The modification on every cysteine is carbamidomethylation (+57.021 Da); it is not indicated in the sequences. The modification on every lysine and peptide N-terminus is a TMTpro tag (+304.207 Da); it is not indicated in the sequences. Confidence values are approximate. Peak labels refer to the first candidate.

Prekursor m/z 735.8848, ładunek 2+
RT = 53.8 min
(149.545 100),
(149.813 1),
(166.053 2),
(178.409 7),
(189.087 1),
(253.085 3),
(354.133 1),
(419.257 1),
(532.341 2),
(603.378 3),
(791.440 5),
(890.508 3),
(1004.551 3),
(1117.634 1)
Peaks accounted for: 166.053 (y1 +M[+15.9949]), 253.085 (y2 +S), 354.133 (y3 +T), 419.257 (b1 +N), 532.341 (b2 +L), 603.378 (b3 +A), 791.440 (b5 +MG), 890.508 (b6 +V), 1004.551 (b7 +N), 1117.634 (b8 +L), 189.087 (y2-CH4SO)
Call: NLAMGVNLTSM[+15.9949] (near certain)
Molecular formula: C55[13C]7H108N14[15N]2O20S2; Mass error: +0.5 ppm; Share of listed intensity explained: 19%; Observed mass: 1469.755 Da; Residues whose order the peaks leave open: M4-G5

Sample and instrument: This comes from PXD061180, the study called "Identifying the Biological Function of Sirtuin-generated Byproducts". organism=Homo sapiens. Sample details: strain: HCT116; material: cell lysate; extract: soluble fraction after 48-58 °C heat gradient; multiplexed treatments: water control, O-acetyl-ADP-ribose, ADP-ribose, nicotinamide, NAD, AMP (1 mM each). The digesting enzyme was trypsin. Mass spectrometer: Orbitrap Fusion Lumos. Fragmentation method: HCD.